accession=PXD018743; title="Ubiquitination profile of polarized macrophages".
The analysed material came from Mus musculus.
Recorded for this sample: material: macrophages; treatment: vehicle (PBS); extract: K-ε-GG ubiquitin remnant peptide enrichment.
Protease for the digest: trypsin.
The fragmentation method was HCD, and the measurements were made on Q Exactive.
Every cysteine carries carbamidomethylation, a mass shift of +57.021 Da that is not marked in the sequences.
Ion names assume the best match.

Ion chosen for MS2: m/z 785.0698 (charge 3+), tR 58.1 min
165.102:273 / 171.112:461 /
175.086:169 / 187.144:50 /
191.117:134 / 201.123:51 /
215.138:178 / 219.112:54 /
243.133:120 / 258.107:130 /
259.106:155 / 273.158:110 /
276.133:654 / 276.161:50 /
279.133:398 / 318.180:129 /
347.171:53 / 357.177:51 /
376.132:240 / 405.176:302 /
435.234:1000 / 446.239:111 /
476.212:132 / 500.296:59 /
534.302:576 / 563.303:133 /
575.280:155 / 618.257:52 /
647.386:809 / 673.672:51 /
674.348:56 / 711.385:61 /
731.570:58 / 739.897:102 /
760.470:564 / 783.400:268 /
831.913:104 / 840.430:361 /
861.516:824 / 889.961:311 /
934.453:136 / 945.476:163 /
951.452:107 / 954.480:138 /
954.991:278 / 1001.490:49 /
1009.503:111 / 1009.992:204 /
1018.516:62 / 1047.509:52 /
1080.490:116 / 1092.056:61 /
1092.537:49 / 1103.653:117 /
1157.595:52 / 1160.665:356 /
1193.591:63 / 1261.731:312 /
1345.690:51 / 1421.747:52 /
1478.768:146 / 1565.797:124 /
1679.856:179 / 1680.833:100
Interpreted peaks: 279.133 [y2 +PY]; 435.234 [y3 +R]; 534.302 [y4 +V]; 647.386 [y5 +L]; 760.470 [y6 +L]; 861.516 [y7 +T]; 1103.653 [y8 +K(gg)]; 1160.665 [y9 +G]; 1261.731 [y10 +T]; 1421.747 [y11 +C]; 711.385 [y11²⁺]; 1478.768 [y12 +G]; 739.897 [y12²⁺]; 1565.797 [y13 +S]; 783.400 [y13²⁺]; 1679.856 [y14 +N]; 840.430 [y14²⁺]; 889.961 [y15²⁺ +V]; 954.480 [y16²⁺ +E]; 1018.516 [y17²⁺ +Q]; 1092.056 [y18²⁺ +F]; 171.112 [b2 +VA]; 318.180 [b3 +F]; 446.239 [b4 +Q]; 575.280 [b5 +E]; 674.348 [b6 +V]; 831.913 [y14-NH3²⁺]; 945.476 [y16-H2O²⁺]; 1009.503 [y17-H2O²⁺]; 1009.992 [y17-NH3²⁺]; 187.144 [internal TL-CO]; 191.117 [internal AF-CO]; 215.138 [internal TL]; 219.112 [internal AF]; 258.107 [internal QE]; 276.133 [internal FQ]; 347.171 [internal AFQ]; 357.177 [internal QEV]; 405.176 [internal FQE]; 476.212 [internal AFQE]
Ranked matches:
#1 VAFQEVNSGCTGK(gg)TLLVRPY, probability 99%
Modifications: a diglycine remnant of ubiquitin on K13 | Molecular formula: C103H165N29O32S | Monoisotopic mass: 2352.1896 Da | Precursor error: -0.9 ppm | Matched intensity: 80% | Cleavages seen: 17 of 19 | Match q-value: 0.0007 | From protein: Ras and Rab interactor 2 (Rin2, Q9D684) | Location: 802-821 | Organism: Mus musculus | Order not fixed by the main ion series: V1-A2, P19-Y20